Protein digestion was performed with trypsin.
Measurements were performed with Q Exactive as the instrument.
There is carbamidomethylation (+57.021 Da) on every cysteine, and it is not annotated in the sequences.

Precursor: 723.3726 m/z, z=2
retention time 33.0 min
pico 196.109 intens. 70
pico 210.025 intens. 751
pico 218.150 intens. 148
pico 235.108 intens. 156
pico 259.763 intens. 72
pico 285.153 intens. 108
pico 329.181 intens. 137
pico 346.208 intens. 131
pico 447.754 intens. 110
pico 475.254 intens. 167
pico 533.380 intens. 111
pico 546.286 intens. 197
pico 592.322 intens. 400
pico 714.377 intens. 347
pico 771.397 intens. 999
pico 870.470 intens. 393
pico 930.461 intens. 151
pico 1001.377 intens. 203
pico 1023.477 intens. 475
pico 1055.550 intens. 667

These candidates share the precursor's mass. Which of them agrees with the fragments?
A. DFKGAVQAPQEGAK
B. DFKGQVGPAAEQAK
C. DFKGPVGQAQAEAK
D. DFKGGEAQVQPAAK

The answer is DFKGQVGPAAEQAK, option B. Looking at matched b and y ions, we get 3 for A, 9 for B, 4 for C and 3 for D.

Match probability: 99%
Identified fragments: 771.397 y8 | 1055.550 y11 | 592.322 y12^2 | 870.470 y9 | 714.377 y7 | 546.286 y5 | 475.254 y4 | 235.108 a2 | 218.150 y2 | 329.181 y3-17 | 346.208 y3 | 285.153 int(GQV)